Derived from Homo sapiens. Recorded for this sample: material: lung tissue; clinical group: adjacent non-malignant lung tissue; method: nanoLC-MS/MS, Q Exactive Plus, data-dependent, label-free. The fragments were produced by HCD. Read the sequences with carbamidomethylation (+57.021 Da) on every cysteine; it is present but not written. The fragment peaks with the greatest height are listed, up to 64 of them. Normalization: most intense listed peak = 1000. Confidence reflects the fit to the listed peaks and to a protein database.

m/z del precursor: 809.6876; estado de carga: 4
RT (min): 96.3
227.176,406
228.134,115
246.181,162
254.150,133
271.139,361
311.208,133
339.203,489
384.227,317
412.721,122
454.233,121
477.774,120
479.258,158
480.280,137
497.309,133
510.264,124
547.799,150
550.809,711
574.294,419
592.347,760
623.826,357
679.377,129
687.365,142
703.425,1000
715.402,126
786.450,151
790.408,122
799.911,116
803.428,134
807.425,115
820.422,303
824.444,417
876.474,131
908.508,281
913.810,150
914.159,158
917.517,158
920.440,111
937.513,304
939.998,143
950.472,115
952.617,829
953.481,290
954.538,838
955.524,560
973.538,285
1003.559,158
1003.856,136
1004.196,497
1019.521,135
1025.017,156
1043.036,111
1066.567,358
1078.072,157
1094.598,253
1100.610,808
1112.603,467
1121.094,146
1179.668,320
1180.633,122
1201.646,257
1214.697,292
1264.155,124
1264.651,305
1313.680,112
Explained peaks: [(246.181, "y_2"), (679.377, "y_6"), (807.425, "y_7"), (1003.559, "y_9"), (1100.610, "y_10"), (550.809, "y_10 2+"), (1201.646, "y_11"), (803.428, "y_14 2+"), (1078.072, "y_19 2+"), (1264.155, "y_22 2+"), (1313.680, "y_23 2+"), (913.810, "y_24 3+"), (1003.856, "y_27 3+"), (227.176, "b_2"), (497.309, "b_5"), (790.408, "y_7-NH3"), (480.280, "b_5-NH3"), (271.139, "internal GNV"), (384.227, "internal LGNV"), (1264.651, "y_22 2+ 13C")]
Match: LLGNVLVCVLAHHFGKEFTPPVQAAYQKV
How sure: 90%
Other possibilities: none close
PTMs: only the fixed ones | Backbone bonds with an ion: 12 of 28 | Source protein: Hemoglobin subunit beta (HBB, P68871) | Taxon: Homo sapiens | Observed mass: 3234.721 Da